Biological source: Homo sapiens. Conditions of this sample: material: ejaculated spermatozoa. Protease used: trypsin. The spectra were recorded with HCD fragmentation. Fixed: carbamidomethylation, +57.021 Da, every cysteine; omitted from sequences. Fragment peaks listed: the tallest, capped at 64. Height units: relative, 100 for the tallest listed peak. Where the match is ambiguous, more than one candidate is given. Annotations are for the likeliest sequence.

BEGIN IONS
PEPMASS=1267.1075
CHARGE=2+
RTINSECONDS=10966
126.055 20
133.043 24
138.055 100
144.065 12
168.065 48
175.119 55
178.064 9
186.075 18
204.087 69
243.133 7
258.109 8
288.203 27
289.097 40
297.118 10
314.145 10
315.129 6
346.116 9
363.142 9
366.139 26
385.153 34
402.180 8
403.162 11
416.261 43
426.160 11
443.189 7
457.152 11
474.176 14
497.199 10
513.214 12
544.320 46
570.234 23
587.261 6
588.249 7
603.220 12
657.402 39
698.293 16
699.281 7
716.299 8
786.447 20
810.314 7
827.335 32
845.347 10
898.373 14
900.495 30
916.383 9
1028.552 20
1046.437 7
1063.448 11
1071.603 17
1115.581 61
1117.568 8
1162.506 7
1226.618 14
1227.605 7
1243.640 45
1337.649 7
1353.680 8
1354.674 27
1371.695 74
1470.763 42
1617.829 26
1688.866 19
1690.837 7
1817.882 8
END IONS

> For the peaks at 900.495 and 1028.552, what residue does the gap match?
Between the peaks lies a gap of 128.057, matching glutamine (Q), for which the residue mass is 128.059.

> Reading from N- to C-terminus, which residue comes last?
That is arginine (R).

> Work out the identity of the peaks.
mz,ion
133.043,imm(C(cam))
175.119,y1
243.133,b2
258.109,internal-QE
288.203,y2
289.097,internal-CQ
297.118,internal-GQE-H2O
314.145,internal-QGQ
315.129,internal-GQE
346.116,internal-CQG
385.153,b3-H2O
402.180,internal-LCQ
403.162,b3
416.261,y3
443.189,internal-QGQE
474.176,internal-CQGQ
513.214,b4-H2O
544.320,y4
570.234,b5-H2O
588.249,b5
657.402,y5
698.293,b6-H2O
699.281,b6-NH3
716.299,b6
786.447,y6
827.335,b7-H2O
845.347,b7
898.373,b8-H2O
900.495,y7
916.383,b8
1028.552,y8
1063.448,b9
1115.581,y9
1162.506,b10
1226.618,y10-NH3
1243.640,y10
1353.680,y11-H2O
1354.674,y11-NH3
1371.695,y11
1470.763,y12
1617.829,y13
1688.866,y14

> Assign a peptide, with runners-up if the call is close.
ELCQGQEAFVQQSQNELQQIR [99%]

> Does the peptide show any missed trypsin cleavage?
Zero.

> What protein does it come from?
Coiled-coil domain-containing protein 188 (CCDC188, H7C350), residues 231 to 251.